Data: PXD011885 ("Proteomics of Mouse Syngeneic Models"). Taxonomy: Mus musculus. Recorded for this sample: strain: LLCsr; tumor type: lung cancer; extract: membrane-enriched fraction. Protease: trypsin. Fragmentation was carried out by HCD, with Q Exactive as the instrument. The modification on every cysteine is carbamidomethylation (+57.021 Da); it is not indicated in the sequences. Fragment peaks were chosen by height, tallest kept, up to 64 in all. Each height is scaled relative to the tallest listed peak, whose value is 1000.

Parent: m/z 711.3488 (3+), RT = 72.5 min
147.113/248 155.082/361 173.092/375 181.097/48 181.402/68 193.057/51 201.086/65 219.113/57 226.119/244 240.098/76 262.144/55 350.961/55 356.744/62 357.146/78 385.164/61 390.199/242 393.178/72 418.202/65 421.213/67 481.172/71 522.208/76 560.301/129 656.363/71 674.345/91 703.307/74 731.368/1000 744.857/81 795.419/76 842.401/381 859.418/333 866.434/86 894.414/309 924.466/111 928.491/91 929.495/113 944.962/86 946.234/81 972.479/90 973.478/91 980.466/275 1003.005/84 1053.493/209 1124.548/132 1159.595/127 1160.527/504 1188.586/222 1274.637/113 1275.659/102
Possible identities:
#1 ATATALDHYSELQGNGLNEK, secure
Molecular formula: C90H142N26O34
Monoisotopic mass: 2131.0182 Da
Precursor error: +3.0 ppm
Intensity explained: 61%
Bond coverage: 11 of 19
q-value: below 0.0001
Protein: Nesprin-2 (Syne2, Q6ZWQ0)
Organism: Mus musculus
Order taken from the database: A1-T2, T4-D7, H8-Y9, S10-E11, G16-L17, N18-E19
Peaks accounted for:
y1 147.113
b2-18 155.082
b2 173.092
b3-18 226.119
y3 390.199
y8-18(2+) 421.213
y5 560.301
y6 674.345
y7 731.368
y13(2+) 744.857
y8-17 842.401
y8 859.418
y17(2+) 944.962
y18(2+) 980.466
b11 1160.527
y11 1188.586